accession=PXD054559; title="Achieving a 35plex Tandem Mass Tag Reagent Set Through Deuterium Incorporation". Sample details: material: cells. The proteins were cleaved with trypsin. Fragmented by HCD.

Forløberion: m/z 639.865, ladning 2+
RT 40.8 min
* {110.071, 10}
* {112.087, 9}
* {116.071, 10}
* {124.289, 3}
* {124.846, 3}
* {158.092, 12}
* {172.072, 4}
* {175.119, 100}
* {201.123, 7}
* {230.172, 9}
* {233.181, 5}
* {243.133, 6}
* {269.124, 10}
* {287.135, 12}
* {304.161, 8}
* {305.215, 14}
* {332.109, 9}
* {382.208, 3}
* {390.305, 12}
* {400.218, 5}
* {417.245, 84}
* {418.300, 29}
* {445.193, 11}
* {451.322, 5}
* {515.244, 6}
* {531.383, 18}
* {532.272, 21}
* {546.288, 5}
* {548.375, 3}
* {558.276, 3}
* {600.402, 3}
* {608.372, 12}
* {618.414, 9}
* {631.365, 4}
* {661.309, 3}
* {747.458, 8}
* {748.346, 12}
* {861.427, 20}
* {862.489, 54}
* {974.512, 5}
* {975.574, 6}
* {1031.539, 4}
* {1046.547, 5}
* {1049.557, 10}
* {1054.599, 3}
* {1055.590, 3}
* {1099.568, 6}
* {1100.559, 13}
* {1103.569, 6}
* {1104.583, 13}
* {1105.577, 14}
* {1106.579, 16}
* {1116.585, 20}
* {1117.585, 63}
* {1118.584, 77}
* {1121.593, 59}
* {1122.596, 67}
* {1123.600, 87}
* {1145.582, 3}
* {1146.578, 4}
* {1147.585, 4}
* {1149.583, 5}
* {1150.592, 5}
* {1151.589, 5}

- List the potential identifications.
  [TMTpro]-ILSEDIER (99%)

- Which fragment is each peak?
  imm. R-NH3 (112.087) | y1-NH3 (158.092) | y1 (175.119) | y2-NH3 (287.135) | y2 (304.161) | intact tag (305.215) | SED internal (332.109) | a1 (390.305) | y3-NH3 (400.218) | y3 (417.245) | b1 (418.300) | LSED internal (445.193) | y4-NH3 (515.244) | b2 (531.383) | y4 (532.272) | b3-H2O (600.402) | b3 (618.414) | y5 (661.309) | b4 (747.458) | y6 (748.346) | y7 (861.427) | b5 (862.489) | b6 (975.574)

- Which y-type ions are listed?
  y1, y2, y3, y4, y5, y6 and y7.

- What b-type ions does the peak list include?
  b1, b2, b3, b4, b5 and b6.

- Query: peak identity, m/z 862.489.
  The m/z 862.489 peak is b5, meaning the first 5 residues (ILSED), charge 1+.

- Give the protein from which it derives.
  Kinesin-like protein KIF15 (KIF15, Q9NS87), residues 1051 to 1058.